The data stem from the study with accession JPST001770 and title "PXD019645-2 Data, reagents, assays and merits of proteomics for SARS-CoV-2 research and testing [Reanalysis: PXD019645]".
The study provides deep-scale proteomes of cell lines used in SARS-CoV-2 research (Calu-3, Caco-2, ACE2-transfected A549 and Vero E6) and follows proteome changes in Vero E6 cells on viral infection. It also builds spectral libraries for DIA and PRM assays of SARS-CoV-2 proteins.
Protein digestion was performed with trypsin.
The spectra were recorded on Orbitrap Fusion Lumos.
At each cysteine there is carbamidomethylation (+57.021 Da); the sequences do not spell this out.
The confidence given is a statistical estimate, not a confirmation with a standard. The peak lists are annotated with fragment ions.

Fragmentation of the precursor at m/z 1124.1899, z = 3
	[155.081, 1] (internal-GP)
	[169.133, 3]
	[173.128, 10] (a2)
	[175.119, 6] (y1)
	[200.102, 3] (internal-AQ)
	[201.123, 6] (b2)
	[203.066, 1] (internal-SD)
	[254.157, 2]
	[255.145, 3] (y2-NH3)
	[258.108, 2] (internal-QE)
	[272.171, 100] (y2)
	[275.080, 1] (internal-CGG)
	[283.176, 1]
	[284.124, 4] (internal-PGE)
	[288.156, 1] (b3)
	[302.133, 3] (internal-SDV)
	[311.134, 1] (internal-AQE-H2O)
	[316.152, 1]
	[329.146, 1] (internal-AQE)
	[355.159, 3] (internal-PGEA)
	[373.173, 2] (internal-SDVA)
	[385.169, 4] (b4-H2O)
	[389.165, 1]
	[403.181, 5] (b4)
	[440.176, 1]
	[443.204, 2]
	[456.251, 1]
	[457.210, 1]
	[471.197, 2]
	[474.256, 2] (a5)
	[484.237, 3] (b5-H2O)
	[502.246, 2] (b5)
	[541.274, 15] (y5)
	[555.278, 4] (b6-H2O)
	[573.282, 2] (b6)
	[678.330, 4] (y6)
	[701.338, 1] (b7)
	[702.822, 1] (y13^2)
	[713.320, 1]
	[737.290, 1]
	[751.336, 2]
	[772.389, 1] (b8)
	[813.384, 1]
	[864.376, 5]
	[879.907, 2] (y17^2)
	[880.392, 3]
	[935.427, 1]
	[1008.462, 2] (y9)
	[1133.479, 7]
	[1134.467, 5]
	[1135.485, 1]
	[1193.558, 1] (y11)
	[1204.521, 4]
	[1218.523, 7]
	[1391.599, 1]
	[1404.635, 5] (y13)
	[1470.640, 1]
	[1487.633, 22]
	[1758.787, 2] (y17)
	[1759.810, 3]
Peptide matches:
- SLSDVAQAQELCGGPVPGEAPNGQGCLHPGDPR (0.90)
Modifications: only the fixed ones
Chemical formula: C139H220N44O50S2
Monoisotopic mass: 3369.5466 Da
Error: +0.4 ppm
Matched intensity: 72%
Neutral mass: 3369.548 Da